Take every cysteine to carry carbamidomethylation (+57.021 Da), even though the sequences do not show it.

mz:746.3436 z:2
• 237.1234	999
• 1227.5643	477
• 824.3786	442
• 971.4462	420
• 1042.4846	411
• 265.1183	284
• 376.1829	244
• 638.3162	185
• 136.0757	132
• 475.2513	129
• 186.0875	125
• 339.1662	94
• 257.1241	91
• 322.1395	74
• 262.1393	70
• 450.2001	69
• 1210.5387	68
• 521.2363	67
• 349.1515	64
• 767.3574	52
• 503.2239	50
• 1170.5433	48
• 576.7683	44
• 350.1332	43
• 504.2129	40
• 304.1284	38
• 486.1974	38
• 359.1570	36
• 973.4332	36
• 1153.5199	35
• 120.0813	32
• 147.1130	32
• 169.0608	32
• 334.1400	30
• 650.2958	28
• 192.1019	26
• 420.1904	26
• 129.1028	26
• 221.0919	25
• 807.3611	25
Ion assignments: y1 +K at 147.11; y2 +D at 262.14; y3 +N at 376.18; y4 +V at 475.25; y5 +Y at 638.32; y6 +E at 767.36; y7 +G at 824.38; y8 +F at 971.45; y9 +A at 1042.48; y10 +Q at 1170.54; y11 +G at 1227.56; b2 +TY at 265.12; b3 +G at 322.14; b4 +Q at 450.20; b5 +A at 521.24; y1-H2O at 129.10; y3-NH3 at 359.16; y10-NH3 at 1153.52; y10-H2O 2+ at 576.77; y11-NH3 at 1210.54; b3-H2O at 304.13; b5-H2O at 503.22; b5-NH3 at 504.21; b6-H2O at 650.30; a2 at 237.12; int(GQ) at 186.09; int(YG) at 221.09; int(GQA) at 257.12; int(FGE) at 334.14; int(YGQ) at 349.15; int(GEY) at 350.13; int(YGQA) at 420.19; immonium F at 120.08; immonium Y at 136.08
Rank 1: TYGQAFGEYVNDK, probability 0.99
Formula: C67H94N16O23
Matched intensity: 95%
From protein: 4-galactosyl-N-acetylglucosaminide 3-alpha-L-fucosyltransferase 9 (FUT9, Q9Y231)
Organism: Homo sapiens
Measured neutral mass: 1490.673 Da

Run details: In terms of species, the sample is from Homo sapiens. MS/MS fragmentation: HCD.